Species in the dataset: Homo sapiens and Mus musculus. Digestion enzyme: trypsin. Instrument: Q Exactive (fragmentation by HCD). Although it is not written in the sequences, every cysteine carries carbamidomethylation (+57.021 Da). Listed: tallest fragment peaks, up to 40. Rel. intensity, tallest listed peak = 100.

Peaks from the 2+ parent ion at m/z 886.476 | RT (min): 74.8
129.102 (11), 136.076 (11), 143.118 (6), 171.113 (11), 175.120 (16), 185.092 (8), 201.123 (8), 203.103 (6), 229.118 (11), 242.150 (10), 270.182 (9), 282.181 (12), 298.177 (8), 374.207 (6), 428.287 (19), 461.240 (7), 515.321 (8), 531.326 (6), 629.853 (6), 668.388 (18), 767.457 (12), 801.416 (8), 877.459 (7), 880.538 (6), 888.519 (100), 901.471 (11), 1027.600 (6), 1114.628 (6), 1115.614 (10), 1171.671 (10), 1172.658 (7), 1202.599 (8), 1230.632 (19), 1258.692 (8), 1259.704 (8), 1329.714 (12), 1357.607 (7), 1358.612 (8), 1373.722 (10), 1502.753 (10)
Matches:
- GLVEDSGSFLVHTLAAR [99%]
Mods: none; Formula: C78H126N22O25; Calculated mass: 1770.9264 Da; Backbone bonds with an ion: 12 of 16; From protein: Glypican-2 (GPC2, Q8N158); Residues: 87-103
Peak labels:
129.102 11 ?
136.076 11 ?
143.118 6 a2
171.113 11 b2
175.120 16 y1
185.092 8 ?
201.123 8 ?
203.103 6 ?
229.118 11 ?
242.150 10 ?
270.182 9 b3
282.181 12 ?
298.177 8 ?
374.207 6 ?
428.287 19 ?
461.240 7 ?
515.321 8 ?
531.326 6 y5
629.853 6 y12 2+
668.388 18 y6
767.457 12 y7
801.416 8 y15 2+
877.459 7 parent-H2O 2+
880.538 6 y8
888.519 100 ?
901.471 11 ?
1027.600 6 y9
1114.628 6 y10
1115.614 10 ?
1171.671 10 y11
1172.658 7 ?
1202.599 8 ?
1230.632 19 ?
1258.692 8 y12
1259.704 8 y12 M+1
1329.714 12 ?
1357.607 7 ?
1358.612 8 ?
1373.722 10 y13
1502.753 10 y14